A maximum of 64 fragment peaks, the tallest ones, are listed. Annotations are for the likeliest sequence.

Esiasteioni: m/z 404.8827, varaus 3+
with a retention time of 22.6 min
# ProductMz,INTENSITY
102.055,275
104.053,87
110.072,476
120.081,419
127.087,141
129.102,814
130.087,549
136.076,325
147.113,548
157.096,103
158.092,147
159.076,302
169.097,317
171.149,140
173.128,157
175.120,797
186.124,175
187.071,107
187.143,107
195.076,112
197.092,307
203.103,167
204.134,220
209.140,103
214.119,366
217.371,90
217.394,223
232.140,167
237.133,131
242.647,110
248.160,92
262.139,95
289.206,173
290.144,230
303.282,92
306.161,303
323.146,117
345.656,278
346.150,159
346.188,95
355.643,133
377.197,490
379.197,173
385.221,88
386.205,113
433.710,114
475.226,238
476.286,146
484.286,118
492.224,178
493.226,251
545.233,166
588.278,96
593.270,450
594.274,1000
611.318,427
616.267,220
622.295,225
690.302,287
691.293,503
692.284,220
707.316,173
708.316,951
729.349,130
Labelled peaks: y1 +K (147.113) | y2 +T (248.160) | y4 +HV (484.286) | y4(2+) (242.647) | b5 (545.233) | b6 +A (616.267) | b7 +I (729.349) | b8(2+) +H (433.710) | y1-H2O (129.102) | y1-NH3 (130.087) | imm E (102.055) | imm H (110.072)
Peptide matches:
1) RDESGAIHVTK (99%)
Modified residues: none; Calculated monoisotopic mass: 1211.6258 Da; Intensity explained: 22%; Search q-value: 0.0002; Protein match: Vacuolar protein sorting-associated protein 8 homolog (VPS8, Q8N3P4); Location: 384-394; Observed mass: 1211.626 Da; Order not shown by the fragments: R1-G5

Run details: Sample: Homo sapiens. Conditions of this sample: material: brain tissue; clinical group: idiopathic Parkinson's disease. Digestion enzyme: trypsin. Tandem mass spectra were obtained on Q Exactive HF by means of HCD fragmentation.